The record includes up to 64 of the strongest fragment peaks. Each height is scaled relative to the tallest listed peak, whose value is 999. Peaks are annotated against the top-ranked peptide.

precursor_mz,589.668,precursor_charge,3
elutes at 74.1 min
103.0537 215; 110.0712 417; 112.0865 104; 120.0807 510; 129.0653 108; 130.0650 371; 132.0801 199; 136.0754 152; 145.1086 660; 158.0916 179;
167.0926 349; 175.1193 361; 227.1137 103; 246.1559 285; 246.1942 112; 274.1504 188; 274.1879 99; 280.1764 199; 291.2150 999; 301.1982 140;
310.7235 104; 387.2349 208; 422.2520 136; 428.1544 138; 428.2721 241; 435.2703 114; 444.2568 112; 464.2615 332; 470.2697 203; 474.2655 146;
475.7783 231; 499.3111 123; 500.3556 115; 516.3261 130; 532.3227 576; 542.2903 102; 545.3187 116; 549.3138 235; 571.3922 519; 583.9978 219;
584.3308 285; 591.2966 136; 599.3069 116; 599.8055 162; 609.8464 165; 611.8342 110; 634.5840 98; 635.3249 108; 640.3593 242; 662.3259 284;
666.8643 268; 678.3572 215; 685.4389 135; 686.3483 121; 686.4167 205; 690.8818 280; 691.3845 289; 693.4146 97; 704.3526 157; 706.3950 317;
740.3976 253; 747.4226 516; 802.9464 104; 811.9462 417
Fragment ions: y1+ at 175.12 | y3+ at 435.27 | y4+ at 549.31 | y5+ at 678.36 | y6++ at 475.78 | y7++ at 532.32 | y9++ at 640.36 | y10++ at 690.88 | y11++ at 747.42 | b1+ at 274.15 | b2+ at 387.23 | b5+ at 704.35 | b7++ at 545.32 | b8++ at 609.85 | b9++ at 666.86 | b10++ at 740.40 | y1-NH3+ at 158.09 | b3-H2O+ at 470.27 | b5-H2O+ at 686.35 | a1+ at 246.16 | precursor-NH3+++ at 584.00 | imm(R-NH3) at 112.09 | imm(F) at 120.08 | cleaved tag at 145.11 | precursor-NH3+++ M+1 at 584.33 | y10++ M+1 at 691.38
Candidate: [iTRAQ4plex]-ELTSELK[iTRAQ4plex]ENFIR
Est. probability: 99%
Other contenders: none close
Elemental formula: C73[13C]6H131N19[15N]2O24
Explained intensity: 47%
Bonds covered: 10 of 11
Source protein: Neutrophil gelatinase-associated lipocalin (LCN2, P80188)
Protein positions: 163-174
Taxon: Homo sapiens
Observed mass: 1765.982 Da
Order not fixed by the main ion series: S4-E5

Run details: Taxonomy: Homo sapiens. Experimental condition: material: brain vessel tissue; groups in itraq mix: control and three intracranial aneurysm subgroups (pooled). Digestion: trypsin. Instrument: LTQ Orbitrap, HCD.